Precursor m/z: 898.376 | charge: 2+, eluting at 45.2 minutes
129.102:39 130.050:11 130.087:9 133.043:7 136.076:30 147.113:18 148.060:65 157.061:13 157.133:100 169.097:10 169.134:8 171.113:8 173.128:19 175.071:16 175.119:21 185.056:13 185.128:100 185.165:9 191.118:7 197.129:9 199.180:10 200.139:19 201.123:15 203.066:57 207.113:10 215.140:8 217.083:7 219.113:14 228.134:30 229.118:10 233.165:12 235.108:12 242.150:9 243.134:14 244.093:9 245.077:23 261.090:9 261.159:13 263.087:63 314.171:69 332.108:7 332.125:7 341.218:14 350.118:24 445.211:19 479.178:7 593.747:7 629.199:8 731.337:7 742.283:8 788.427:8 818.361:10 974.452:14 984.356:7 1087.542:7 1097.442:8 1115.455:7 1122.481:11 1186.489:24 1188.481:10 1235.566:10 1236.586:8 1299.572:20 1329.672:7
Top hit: ALEMIDM[Oxidation]HGGDLFSDE 0.98
Chemical formula: C75H114N18O29S2 | Theoretical neutral mass: 1794.7441 Da | Share of listed intensity explained: 63% | Backbone bonds with an ion: 8 of 15 | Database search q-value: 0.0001 | Protein match: Cell shape-determining protein MreB (mreB, B6EM87) | Precursor neutral mass: 1794.737 Da | Order taken from the database: A1-L2, I5-D11
Interpreted peaks: [(130.050, "y1-H2O"), (148.060, "y1"), (157.133, "a2"), (175.071, "internal SD-CO"), (185.056, "internal SD-H2O"), (185.128, "b2"), (201.123, "internal ID-CO"), (203.066, "internal SD"), (207.113, "internal FS-CO"), (215.140, "internal LE-CO"), (229.118, "internal ID"), (233.165, "internal LF-CO"), (235.108, "internal FS"), (243.134, "internal LE"), (245.077, "y2-H2O"), (261.090, "internal EM"), (261.159, "internal LF"), (263.087, "y2"), (314.171, "b3"), (332.108, "y3-H2O"), (350.118, "y3"), (445.211, "b4"), (479.178, "y4-H2O"), (593.747, "b11²⁺"), (1122.481, "b11-CH4SO"), (1186.489, "b11"), (1235.566, "b12-CH4SO"), (1299.572, "b12")]

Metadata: The sample was sourced from Aliivibrio salmonicida LFI1238. Digest: trypsin. Run on Q Exactive, fragmented with HCD.